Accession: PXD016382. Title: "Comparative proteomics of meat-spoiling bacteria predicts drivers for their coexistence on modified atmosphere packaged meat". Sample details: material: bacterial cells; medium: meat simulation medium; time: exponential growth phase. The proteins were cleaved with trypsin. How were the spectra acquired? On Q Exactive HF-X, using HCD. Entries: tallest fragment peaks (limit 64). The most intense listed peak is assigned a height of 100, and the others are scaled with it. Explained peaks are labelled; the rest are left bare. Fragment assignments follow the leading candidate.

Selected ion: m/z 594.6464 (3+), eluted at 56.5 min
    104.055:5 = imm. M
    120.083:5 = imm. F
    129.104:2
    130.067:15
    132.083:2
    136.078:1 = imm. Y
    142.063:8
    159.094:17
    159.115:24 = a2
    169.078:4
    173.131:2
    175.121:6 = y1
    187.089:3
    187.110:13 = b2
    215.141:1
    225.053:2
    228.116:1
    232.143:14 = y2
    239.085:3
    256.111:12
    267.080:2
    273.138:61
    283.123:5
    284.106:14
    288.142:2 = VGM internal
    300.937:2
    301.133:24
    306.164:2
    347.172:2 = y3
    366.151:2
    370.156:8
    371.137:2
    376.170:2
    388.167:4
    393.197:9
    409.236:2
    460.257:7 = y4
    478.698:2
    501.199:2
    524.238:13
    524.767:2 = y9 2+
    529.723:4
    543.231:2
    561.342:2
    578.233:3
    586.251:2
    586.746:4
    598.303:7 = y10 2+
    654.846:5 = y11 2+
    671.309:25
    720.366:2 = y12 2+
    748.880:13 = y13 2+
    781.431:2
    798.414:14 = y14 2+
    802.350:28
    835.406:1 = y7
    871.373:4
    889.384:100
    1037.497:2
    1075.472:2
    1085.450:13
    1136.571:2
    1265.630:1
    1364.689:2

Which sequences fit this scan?
SVVGMIFGRPYDIN(+0.98)GR
Confidence in the match: confident

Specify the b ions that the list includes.
b2.

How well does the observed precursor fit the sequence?
We calculate m/z 594.6383, so the error is +13.6 ppm.